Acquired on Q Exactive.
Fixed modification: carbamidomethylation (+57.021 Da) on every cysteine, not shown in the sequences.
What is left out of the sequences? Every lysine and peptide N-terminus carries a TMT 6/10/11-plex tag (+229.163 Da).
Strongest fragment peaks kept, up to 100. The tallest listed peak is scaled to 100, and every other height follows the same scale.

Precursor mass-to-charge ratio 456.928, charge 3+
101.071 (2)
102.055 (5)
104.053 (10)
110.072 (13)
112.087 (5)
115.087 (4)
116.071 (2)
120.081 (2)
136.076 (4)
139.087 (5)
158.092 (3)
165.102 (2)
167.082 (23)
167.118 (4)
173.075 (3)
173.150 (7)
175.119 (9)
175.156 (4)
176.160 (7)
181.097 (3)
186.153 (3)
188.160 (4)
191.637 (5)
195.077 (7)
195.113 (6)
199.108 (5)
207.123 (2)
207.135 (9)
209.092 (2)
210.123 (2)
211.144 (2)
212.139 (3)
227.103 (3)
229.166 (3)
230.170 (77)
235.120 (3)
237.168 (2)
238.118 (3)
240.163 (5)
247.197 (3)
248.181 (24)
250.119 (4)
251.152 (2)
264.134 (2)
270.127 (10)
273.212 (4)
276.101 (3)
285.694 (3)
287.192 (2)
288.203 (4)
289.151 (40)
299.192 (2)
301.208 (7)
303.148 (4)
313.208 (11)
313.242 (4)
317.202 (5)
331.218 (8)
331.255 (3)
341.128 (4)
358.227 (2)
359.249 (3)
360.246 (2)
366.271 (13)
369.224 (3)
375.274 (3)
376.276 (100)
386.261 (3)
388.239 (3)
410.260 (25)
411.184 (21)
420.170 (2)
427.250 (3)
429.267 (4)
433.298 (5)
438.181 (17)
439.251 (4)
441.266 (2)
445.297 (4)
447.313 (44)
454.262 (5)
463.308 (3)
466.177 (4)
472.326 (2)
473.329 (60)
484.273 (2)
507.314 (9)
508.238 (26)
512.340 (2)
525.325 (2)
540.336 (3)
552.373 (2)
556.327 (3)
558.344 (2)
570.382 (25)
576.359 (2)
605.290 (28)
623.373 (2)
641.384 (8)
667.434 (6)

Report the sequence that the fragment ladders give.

Converting the precursor at m/z 456.928 (3+) to neutral mass gives 1367.762 Da.

y series, read from the C-terminus, starting from water plus a proton (19.018):
y1 376.276: +357.258 = K(+229.16)
y2 473.329: +97.053 = P
y3 570.382: +97.053 = P
y4 667.434: +97.052 = P
The whole peptide (MH+) lies 701.34 above the last y ion, matching a gap, left open

In the b series, reading runs from the N-terminus and begins at a proton (1.007):
b1 411.184: +410.177 = T(+79.97) with the terminal +229.16
b2 508.238: +97.054 = P
b3 605.290: +97.052 = P

From b 605.290, y 667.434 and the neutral mass: 97.05 = P

Sequence matched: T[Phospho]PPPPPPK (theoretical mass 1367.762 Da).

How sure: 0.99
Peak identities:
- 376.276: y1
- 230.170: intact tag
- 473.329: y2
- 605.290: b3
- 508.238: b2
- 410.260: b2-H3PO4
- 570.382: y3
- 411.184: b1
- 507.314: b3-H3PO4
- 667.434: y4
- 359.249: y1-NH3
- 285.694: y3^2
- 552.373: y3-H2O
- 237.168: y2^2
- 360.246: y1-NH3 13C